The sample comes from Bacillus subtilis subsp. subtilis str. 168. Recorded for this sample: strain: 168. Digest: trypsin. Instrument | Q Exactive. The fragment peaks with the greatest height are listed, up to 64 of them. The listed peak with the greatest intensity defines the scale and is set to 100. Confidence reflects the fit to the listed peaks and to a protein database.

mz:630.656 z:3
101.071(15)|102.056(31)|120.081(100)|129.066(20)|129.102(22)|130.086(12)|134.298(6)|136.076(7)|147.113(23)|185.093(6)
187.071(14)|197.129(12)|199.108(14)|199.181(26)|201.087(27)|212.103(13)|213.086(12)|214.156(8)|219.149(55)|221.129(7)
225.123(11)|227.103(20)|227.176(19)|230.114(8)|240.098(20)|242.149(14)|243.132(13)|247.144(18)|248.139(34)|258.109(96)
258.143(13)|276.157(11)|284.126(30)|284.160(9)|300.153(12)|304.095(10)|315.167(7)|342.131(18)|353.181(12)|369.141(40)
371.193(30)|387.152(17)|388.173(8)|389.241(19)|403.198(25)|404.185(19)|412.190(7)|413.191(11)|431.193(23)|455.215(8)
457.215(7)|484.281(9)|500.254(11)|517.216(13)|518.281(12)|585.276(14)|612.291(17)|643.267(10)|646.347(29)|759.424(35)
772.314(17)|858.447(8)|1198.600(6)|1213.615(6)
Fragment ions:
- 147.113: y1 +K
- 276.157: y2 +E
- 389.241: y3 +L
- 518.281: y4 +E
- 646.347: y5 +Q
- 759.424: y6 +L
- 1213.615: y10
- 247.144: b2 +VF
- 129.102: y1-H2O
- 130.086: y1-NH3
- 258.143: y2-H2O
- 219.149: a2
- 284.126: internal PEG
- 342.131: internal PDE
- 353.181: internal LQE-H2O
- 371.193: internal LQE
- 431.193: internal FPEG
- 455.215: internal PDEL
- 101.071: imm(Q)
- 102.056: imm(E)
- 120.081: imm(F)
Putative peptide: VFPEGFPDELLQELEK
Confidence in the match: 99%
Alternative assignments: n/a
Modifications: none | Molecular formula: C88H132N18O28 | Matched intensity: 43% | Bonds covered: 8 of 15 | Protein match: Phosphopentomutase (drm, P46353) | Residues: 105-120 | Taxon: Bacillus subtilis | Residues whose order the peaks leave open: V1-F2, P3-F6, P7-L10